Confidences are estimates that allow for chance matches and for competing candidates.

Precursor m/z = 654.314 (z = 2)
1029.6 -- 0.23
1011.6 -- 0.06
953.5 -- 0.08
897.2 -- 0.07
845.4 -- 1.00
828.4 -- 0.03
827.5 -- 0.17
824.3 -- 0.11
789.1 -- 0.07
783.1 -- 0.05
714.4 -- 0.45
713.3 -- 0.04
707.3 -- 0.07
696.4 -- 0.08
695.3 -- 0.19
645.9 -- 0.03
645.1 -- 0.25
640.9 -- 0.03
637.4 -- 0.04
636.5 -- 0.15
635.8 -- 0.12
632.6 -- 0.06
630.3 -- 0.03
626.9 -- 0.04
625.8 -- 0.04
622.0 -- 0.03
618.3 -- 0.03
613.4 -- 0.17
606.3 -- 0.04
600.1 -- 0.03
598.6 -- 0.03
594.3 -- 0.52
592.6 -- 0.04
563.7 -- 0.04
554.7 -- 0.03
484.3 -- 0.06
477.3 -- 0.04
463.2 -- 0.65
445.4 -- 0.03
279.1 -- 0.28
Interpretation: LQLEETMPSPY
Certainty: 99%
Chemical formula: C58H90N12O20S
Theoretical neutral mass: 1306.6115 Da
Matched intensity: 77%
Bond coverage: 6 of 10
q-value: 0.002
Protein match: DNA topoisomerase 2-beta (TOP2B, Q02880)
Protein's organism: Homo sapiens
Precursor neutral mass: 1306.613 Da
Order not fixed by the main ion series: L1-L3, P8-S9, P10-Y11
Matched peaks: y2 at 279.1, y4 at 463.2, y5 at 594.3, y6 at 695.3, y7 at 824.3, y8 at 953.5, b4 at 484.3, b5 at 613.4, b6 at 714.4, b7 at 845.4, b9 at 1029.6, b7-H2O at 827.5, b9-H2O at 1011.6, precursor-H2O(2+) at 645.1

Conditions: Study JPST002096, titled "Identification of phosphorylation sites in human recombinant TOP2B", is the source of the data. The specimen is from Homo sapiens. Recorded for this sample: strain: HEK293 (protein source); material: recombinant deubiquitinated TOP2B protein, gel band; treatment: ERK2 kinase; method: nano C18 LC-MS/MS, LTQ-Orbitrap Velos Pro, CID top-10. The protease here was trypsin. The peptide ions were fragmented by CID. The fragment scans are low resolution (about ±0.5 m/z).